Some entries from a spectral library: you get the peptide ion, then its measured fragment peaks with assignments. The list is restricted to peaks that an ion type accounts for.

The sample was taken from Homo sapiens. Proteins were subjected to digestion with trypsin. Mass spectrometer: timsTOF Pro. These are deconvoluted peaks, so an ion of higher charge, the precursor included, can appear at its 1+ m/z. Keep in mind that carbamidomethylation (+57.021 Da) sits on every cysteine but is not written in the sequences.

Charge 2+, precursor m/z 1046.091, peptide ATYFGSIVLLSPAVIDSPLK
318.142	77	b(3)-H2O
336.153	41	b(3)
357.246	61	y(3)
368.161	62	int(YFG)
444.283	132	y(4)
522.231	125	b(5)-H2O
540.245	84	b(5)
583.305	87	int(PAVIDS)
609.265	236	b(6)-H2O
627.275	83	b(6)
672.387	206	y(6)
712.364	151	a(7)
722.354	309	b(7)-H2O
740.368	79	b(7)
821.419	213	b(8)-H2O
839.427	310	b(8)
934.497	92	b(9)-H2O
939.551	999	y(9)
952.519	104	b(9)
1026.586	975	y(10)
1139.671	613	y(11)
1252.757	424	y(12)
1351.830	186	y(13)
Certainty: 99%

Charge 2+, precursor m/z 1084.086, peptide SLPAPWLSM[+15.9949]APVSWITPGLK
298.175	26	b(3)
341.216	44	a(4)
369.213	75	b(4)
397.222	49	int(PWL)
414.270	122	y(4)
448.254	13	b(5)-H2O
452.226	50	int(PAPW)
466.259	15	b(5)
484.257	27	int(PWLS)
498.268	23	int(WITP)
515.318	106	y(5)
565.310	41	int(PAPWL)
628.404	40	y(6)
652.341	22	b(6)
702.327	20	int(PWLSM[+15.9949]A)
737.438	14	a(7)
747.420	54	b(7)-H2O
765.428	84	b(7)
814.485	18	y(7)
981.494	21	b(9)-H2O
999.502	15	b(9)
1097.636	96	y(10)
1315.719	19	y(12)
1402.742	37	y(13)
1780.943	34	y(16)-H2O
1798.963	653	y(16)
1950.036	28	y(18)-NH3
1967.051	999	y(18)
2167.174	615	p
Certainty: 99%